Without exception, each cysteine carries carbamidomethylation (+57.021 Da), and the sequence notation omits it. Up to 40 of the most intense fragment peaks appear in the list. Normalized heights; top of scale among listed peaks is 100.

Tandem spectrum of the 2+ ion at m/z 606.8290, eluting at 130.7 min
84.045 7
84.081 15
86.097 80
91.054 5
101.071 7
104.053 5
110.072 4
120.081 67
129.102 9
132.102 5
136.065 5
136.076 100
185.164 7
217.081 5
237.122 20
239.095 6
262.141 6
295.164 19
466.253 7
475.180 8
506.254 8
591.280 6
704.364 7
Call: QFSEVLLTYL [90%]
Modifications: none
Theoretical neutral mass: 1211.6438 Da
Precursor error: -0.3 ppm
Share of listed intensity explained: 76%
Bonds covered: 4 of 9
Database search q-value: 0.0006
Protein match: Isocitrate dehydrogenase [NADP] (icd, Q59940)
Protein's organism: Streptococcus mutans
Observed mass: 1211.643 Da
Peaks accounted for: Imm-E-H2O at 84.045, Imm-L/I at 86.097, a1 at 101.071, Imm-F at 120.081, y1 at 132.102, Imm-Y at 136.076, SE internal at 217.081, y2 at 295.164, b4-NH3 at 475.180, b5 at 591.280, b6 at 704.364

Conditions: The sample was taken from Streptococcus mutans serotype C. Recorded for this sample: material: cytoplasmic membrane; medium: Terleckyj defined medium; genotype: srtA deletion. The sample was digested using trypsin. The experiment used Q Exactive HF as its mass spectrometer.